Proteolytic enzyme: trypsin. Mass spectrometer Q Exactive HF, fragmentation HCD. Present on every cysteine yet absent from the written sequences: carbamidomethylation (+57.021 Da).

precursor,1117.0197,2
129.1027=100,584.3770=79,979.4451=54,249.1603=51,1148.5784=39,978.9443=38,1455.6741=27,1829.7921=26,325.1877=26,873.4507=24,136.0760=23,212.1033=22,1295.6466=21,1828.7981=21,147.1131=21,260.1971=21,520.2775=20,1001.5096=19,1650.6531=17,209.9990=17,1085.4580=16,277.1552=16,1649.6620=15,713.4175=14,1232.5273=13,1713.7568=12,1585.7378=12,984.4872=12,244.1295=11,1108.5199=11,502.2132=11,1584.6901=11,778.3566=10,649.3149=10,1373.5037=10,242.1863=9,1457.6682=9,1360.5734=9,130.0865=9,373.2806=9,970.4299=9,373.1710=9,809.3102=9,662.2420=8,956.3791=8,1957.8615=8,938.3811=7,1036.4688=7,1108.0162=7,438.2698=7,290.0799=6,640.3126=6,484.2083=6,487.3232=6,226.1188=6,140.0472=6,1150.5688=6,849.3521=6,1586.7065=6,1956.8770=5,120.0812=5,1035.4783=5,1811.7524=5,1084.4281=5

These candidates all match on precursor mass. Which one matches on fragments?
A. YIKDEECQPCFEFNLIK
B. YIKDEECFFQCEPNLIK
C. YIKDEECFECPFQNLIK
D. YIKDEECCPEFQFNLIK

B; YIKDEECFFQCEPNLIK. Matching the b and y ions to the spectrum gives 17 for A, 25 for B, 19 for C and 17 for D.

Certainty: 99%
Labelled peaks:
imm(F) 120.0812
y1-H2O 129.1027
y1-NH3 130.0865
imm(Y) 136.0760
y1 147.1131
int PN 212.1033
y2-H2O 242.1863
int KD 244.1295
a2 249.1603
y2 260.1971
b2 277.1552
int EC 290.0799
int PNL 325.1877
int KDE 373.1710
y3 373.2806
int PNLI 438.2698
y4 487.3232
int KDEE 502.2132
b4 520.2775
y5 584.3770
b5 649.3149
y6 713.4175
b6 778.3566
y7 873.4507
b7 938.3811
y15-NH3(2+) 970.4299
y15(2+) 978.9443
y15(2+)+i 979.4451
y8-NH3 984.4872
y8 1001.5096
y16(2+) 1035.4783
b8 1085.4580
precursor-H2O(2+) 1108.0162
precursor-NH3(2+) 1108.5199
y9 1148.5784
b9 1232.5273
y10 1295.6466
b10 1360.5734
y11 1455.6741
b12 1649.6620
b12+i 1650.6531
y13 1713.7568
y14-NH3 1811.7524
y14 1828.7981
y14+i 1829.7921
y15 1956.8770